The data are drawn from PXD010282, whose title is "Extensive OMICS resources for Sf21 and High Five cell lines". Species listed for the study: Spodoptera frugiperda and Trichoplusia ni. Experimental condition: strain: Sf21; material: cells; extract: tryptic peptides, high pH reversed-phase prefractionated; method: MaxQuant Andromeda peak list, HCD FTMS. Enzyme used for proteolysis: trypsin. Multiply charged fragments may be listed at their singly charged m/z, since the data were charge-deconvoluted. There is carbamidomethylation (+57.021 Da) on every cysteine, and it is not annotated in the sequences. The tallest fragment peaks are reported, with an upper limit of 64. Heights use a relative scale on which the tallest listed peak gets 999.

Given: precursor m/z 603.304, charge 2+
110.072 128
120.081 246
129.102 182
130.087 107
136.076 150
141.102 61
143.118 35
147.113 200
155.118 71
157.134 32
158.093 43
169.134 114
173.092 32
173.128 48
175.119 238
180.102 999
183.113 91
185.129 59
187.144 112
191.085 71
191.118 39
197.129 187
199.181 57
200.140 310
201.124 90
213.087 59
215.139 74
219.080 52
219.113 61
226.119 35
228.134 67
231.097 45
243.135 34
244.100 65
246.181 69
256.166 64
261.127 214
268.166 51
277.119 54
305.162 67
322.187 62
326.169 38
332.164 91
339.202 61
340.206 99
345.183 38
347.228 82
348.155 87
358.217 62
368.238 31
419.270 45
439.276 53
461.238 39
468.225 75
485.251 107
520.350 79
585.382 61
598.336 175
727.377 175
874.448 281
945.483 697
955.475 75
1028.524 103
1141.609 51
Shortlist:
- LM[Oxidation]AFEIYFR (0.99)
PTMs: oxidation on M2
Theoretical neutral mass: 1204.5951 Da
Matched intensity: 42%
Neutral mass: 1204.593 Da
Termini: one end was not made by the enzyme
Residues the ladder does not order: L1-M2
Peak assignments:
| m/z | ion |
|---|---|
| 120.081 | imm. F |
| 136.076 | imm. Y |
| 158.093 | y1-17 |
| 175.119 | y1 |
| 197.129 | b2-64 |
| 261.127 | b2 |
| 268.166 | b3-64 |
| 305.162 | y2-17 |
| 322.187 | y2 |
| 332.164 | b3 |
| 348.155 | internal-AFE |
| 461.238 | internal-AFEI |
| 468.225 | y3-17 |
| 485.251 | y3 |
| 598.336 | y4 |
| 727.377 | y5 |
| 874.448 | y6 |
| 945.483 | y7 |
| 1028.524 | y8-64 |